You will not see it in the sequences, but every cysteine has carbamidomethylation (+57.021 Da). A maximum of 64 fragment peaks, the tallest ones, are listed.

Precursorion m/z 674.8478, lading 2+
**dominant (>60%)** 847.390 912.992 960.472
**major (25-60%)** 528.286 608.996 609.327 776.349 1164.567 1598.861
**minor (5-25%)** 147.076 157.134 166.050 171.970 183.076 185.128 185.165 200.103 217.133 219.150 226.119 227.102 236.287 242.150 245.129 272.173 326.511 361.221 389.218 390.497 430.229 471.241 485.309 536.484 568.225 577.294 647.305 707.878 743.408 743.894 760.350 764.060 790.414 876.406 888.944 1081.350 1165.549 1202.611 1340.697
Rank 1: ALGFIAERESQQ [98%]
PTMs: none; Molecular formula: C58H93N17O20; Bond coverage: 7 of 11; Stretches of unproven order: A1-L2, R8-Q11
Fragment annotation:
147.076 → y1
647.305 → y5
776.349 → y6
847.390 → y7
960.472 → y8
1164.567 → y10
185.128 → b2
242.150 → b3
389.218 → b4
1202.611 → b11
157.134 → a2
361.221 → a4

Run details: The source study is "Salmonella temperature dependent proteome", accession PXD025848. This sample is of Salmonella enterica subsp. enterica serovar Typhimurium str. 14028S origin. The study examines how Salmonella Typhimurium adapts its proteome to growth outside the host, combining nutrient-rich (LB) or minimal (PCN) medium with growth temperatures from 8 °C to 37 °C. Whole-cell lysates of wild-type cultures at late-log phase were analysed by label-free quantification, with three biological replicates per condition. Each lower temperature was compared with 37 °C in the same medium. Sample conditions: strain: 14028s (NCTC 12023); genotype: wild type; material: whole cell lysate; treatment: growth temperature 20 °C; medium: LB medium. The proteins underwent trypsin digestion. Instrument of acquisition: Q Exactive.